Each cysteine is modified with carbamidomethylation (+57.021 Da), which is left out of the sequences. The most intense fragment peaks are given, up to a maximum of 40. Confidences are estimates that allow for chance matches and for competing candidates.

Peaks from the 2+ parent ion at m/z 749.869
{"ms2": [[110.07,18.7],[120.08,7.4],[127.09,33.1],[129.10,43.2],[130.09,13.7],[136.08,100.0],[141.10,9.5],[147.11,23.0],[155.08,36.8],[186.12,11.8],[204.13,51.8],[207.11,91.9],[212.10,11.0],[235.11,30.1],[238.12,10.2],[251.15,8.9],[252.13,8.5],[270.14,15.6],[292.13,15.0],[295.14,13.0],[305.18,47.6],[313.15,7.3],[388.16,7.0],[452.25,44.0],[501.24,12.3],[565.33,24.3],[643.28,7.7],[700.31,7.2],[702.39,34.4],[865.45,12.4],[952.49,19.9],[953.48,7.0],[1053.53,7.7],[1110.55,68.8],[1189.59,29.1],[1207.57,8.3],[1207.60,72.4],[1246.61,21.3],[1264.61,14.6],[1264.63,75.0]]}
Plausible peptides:
* AYGPGTSYHIFTGK	99%
Formula: C70H99N17O20
Calculated monoisotopic mass: 1497.7252 Da
Matched intensity: 91%
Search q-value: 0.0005
Stretches of unproven order: A1-Y2
Annotated peaks: {"136.08": "imm Y", "207.11": "a2", "1264.63": "y12", "1207.60": "y11", "1110.55": "y10", "204.13": "y2", "305.18": "y3", "452.25": "y4", "129.10": "y1-H2O", "155.08": "internal GP", "702.39": "y6", "127.09": "internal GP-CO", "235.11": "b2", "1189.59": "y11-H2O", "565.33": "y5", "147.11": "y1", "1246.61": "y12-H2O", "952.49": "y8", "110.07": "imm H", "292.13": "b3", "130.09": "y1-NH3", "865.45": "y7", "501.24": "internal SYHI", "186.12": "y2-H2O", "212.10": "internal GPG", "251.15": "internal HI", "643.28": "internal PGTSYH", "1053.53": "y9", "120.08": "imm F", "313.15": "internal GPGT", "388.16": "internal SYH"}

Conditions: Species of origin: Saccharomycopsis capsularis. Cells from YM agar (25 °C, 24 days) lysed and digested with LysC/trypsin using Preomics iST kit, with or without iST fractionation; C18 nanoLC, 60 or 180 min gradient, Q Exactive DDA top-12 HCD. Recorded for this sample: strain: Y-17639; genotype: wild type; material: cells; medium: YM agar; time: 24 days; condition: sporulation. Protease for the digest: trypsin. For these measurements the instrument was Q Exactive. Fragment m/z values are singly charged equivalents where a charge could be assigned, and as recorded otherwise.